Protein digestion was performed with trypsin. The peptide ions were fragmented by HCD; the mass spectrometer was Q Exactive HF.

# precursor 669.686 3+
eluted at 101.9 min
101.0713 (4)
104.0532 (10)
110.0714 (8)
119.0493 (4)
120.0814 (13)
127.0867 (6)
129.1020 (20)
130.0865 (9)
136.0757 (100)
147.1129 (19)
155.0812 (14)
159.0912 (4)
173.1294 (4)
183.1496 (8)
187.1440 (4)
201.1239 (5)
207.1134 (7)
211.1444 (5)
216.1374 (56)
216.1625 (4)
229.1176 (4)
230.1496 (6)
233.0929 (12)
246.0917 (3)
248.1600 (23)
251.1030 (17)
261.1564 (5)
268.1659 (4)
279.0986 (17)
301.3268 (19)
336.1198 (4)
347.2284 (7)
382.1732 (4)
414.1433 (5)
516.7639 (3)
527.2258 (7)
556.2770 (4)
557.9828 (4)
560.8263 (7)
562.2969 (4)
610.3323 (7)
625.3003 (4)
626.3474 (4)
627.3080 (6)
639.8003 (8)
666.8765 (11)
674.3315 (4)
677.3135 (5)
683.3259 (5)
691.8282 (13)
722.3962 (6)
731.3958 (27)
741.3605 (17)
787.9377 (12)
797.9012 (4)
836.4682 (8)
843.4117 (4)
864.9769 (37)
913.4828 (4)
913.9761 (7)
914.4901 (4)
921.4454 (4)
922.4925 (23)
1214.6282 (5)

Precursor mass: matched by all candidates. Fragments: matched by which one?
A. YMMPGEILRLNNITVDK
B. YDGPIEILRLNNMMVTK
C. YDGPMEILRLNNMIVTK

B, sequence YDGPIEILRLNNMMVTK.

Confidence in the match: secure, 99%
Explained peaks:
| m/z | ion |
|---|---|
| 104.0532 | immonium M |
| 127.0867 | int(GP-CO) |
| 129.1020 | y1-H2O |
| 130.0865 | y1-NH3 |
| 136.0757 | immonium Y |
| 147.1129 | y1 |
| 155.0812 | int(GP) |
| 173.1294 | int(VT-CO) |
| 183.1496 | int(PI-CO) |
| 201.1239 | int(VT) |
| 211.1444 | int(PI) |
| 230.1496 | y2-H2O |
| 246.0917 | int(NM) |
| 248.1600 | y2 |
| 251.1030 | a2 |
| 268.1659 | int(GPI) |
| 279.0986 | b2 |
| 336.1198 | b3 |
| 347.2284 | y3 |
| 557.9828 | y14+++ |
| 610.3323 | y10++ |
| 666.8765 | y11++ |
| 722.3962 | y12-H2O++ |
| 731.3958 | y12++ |
| 787.9377 | y13++ |
| 836.4682 | y14++ |
| 864.9769 | y15++ |
| 913.4828 | y16-H2O++ |
| 913.9761 | y16-NH3++ |
| 922.4925 | y16++ |